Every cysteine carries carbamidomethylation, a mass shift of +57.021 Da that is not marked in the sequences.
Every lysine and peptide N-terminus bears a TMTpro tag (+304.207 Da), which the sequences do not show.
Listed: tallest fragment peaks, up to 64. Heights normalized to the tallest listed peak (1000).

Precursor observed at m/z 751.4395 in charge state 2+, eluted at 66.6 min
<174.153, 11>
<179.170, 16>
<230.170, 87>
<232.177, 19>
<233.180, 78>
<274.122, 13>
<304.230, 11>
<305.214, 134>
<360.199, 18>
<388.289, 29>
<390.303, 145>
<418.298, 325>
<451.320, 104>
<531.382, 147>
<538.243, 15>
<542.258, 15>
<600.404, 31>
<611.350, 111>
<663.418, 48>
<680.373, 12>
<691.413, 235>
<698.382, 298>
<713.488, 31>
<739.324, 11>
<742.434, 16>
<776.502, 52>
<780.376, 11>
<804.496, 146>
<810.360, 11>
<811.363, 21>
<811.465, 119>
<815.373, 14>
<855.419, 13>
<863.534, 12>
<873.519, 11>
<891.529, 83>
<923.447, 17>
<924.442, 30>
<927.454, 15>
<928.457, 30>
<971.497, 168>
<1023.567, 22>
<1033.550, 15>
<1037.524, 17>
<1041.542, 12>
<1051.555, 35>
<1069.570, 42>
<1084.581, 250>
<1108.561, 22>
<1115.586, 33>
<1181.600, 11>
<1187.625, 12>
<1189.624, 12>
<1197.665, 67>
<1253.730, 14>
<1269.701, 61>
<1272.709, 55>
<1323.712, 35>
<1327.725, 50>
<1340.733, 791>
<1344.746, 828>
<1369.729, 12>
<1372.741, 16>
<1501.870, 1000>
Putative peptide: ILCISCK - 0.99
PTMs: only the fixed ones; Formula: C53[13C]14H118N12[15N]4O17S2; Precursor error: -0.6 ppm; Explained intensity: 57%; Cleavages seen: 6 of 6; Precursor neutral mass: 1500.864 Da; Order not fixed by the main ion series: none
Peaks accounted for: {"305.214": "intact tag", "390.303": "a1", "418.298": "b1", "451.320": "y1", "531.382": "b2", "611.350": "y2", "663.418": "a3", "680.373": "y3-H2O", "691.413": "b3", "698.382": "y3", "742.434": "precursor-H2O^2", "776.502": "a4", "804.496": "b4", "811.465": "y4", "863.534": "a5", "873.519": "b5-H2O", "891.529": "b5", "971.497": "y5", "1023.567": "a6", "1033.550": "b6-H2O", "1051.555": "b6", "1084.581": "y6", "1501.870": "precursor"}

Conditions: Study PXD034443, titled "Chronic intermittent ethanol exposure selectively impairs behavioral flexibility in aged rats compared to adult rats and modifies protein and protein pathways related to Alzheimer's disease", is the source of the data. Source species: Rattus norvegicus. enzyme=trypsin. Acquisition was done on Q Exactive HF.